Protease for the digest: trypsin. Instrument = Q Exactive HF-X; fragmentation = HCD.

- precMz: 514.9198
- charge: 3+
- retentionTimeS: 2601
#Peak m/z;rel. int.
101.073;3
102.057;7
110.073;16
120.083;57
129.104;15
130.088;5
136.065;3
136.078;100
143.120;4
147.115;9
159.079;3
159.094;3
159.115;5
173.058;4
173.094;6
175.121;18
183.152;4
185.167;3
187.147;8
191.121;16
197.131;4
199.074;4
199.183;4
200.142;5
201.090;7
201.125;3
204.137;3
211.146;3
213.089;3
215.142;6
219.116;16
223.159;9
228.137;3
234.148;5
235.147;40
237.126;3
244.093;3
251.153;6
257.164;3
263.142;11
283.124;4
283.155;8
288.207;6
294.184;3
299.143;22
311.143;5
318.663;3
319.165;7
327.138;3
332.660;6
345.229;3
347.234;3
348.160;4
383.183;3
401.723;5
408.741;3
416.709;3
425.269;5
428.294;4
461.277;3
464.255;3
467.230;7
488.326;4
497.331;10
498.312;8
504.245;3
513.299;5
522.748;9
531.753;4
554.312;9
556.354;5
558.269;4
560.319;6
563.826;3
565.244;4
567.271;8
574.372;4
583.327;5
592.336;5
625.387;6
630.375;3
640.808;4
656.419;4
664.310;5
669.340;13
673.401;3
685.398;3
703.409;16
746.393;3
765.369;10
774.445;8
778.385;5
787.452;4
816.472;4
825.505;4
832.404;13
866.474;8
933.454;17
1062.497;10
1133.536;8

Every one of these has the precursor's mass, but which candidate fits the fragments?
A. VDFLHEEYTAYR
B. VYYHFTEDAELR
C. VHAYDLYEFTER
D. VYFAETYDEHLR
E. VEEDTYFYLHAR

D; VYFAETYDEHLR. Per candidate, the matched b and y ions number 1 for A, 4 for B, 1 for C, 15 for D and 1 for E.

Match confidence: confident
Interpreted peaks: 102.057: imm(E), 110.073: imm(H), 120.083: imm(F), 136.078: imm(Y), 173.094: AE-CO internal, 175.121: y1, 191.121: FA-CO internal, 201.090: AE internal, 219.116: FA internal, 223.159: HL-CO internal, 235.147: a2, 251.153: HL internal, 263.142: b2, 288.207: y2, 311.143: YF internal, 348.160: FAE internal, 416.709: y6^2, 425.269: y3, 467.230: y7^2, 522.748: y8-H2O^2, 531.753: y8^2, 554.312: y4, 558.269: y9-H2O^2, 567.271: y9^2, 640.808: y10^2, 669.340: y5, 832.404: y6, 933.454: y7, 1062.497: y8, 1133.536: y9
Another precursor seems to contribute: YYELNLSK (2+), giving 147.115: y1, 234.148: y2, 327.138: b2, 347.234: y3, 461.277: y4, 703.409: y6, 866.474: y7